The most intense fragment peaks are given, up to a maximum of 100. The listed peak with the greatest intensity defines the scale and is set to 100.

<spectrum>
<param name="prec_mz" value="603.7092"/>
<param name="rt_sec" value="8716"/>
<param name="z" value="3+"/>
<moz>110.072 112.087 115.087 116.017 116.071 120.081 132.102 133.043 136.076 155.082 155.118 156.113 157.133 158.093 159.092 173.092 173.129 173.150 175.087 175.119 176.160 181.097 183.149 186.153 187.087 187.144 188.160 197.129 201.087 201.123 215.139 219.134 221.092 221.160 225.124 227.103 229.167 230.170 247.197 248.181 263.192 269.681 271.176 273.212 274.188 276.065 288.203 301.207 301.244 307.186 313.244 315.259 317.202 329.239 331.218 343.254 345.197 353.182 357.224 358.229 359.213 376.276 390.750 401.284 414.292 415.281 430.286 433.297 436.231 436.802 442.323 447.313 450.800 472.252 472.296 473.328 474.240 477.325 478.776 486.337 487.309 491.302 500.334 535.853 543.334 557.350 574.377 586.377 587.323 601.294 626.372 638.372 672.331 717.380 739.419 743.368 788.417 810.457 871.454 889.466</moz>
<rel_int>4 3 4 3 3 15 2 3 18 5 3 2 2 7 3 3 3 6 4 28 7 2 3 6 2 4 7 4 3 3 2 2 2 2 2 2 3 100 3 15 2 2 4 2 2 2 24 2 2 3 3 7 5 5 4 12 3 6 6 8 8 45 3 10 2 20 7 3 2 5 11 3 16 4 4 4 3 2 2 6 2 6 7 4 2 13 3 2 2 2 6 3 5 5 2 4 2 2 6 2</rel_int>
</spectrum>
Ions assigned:
ion	m/z
y1	376.28
y2	491.30
y3	638.37
y4	739.42
y5	810.46
b1	343.25
b3++	415.28
b4++	450.80
b5++	500.33
b6++	535.85
b7++	586.38
a1	315.26
imm. F	120.08
intact tag	230.17
Candidate: [+229.1629]-LK[+229.1629]EAVATFDK[+229.1629]
Posterior probability: 0.99
Modifications: a TMT 6/10/11-plex tag on the N-terminus, a TMT 6/10/11-plex tag on K2 and a TMT 6/10/11-plex tag on K10 | Elemental formula: C75[13C]12H144N15[15N]3O22 | Theoretical neutral mass: 1808.1016 Da | Error: +2.3 ppm | Explained intensity: 38% | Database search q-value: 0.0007 | Order taken from the database: K2-E3

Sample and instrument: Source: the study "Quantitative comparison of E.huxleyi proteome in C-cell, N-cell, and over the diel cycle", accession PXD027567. Source organism: Emiliania huxleyi. The sample was digested using trypsin. Instrument used: Q Exactive HF. Fragmentation used: HCD.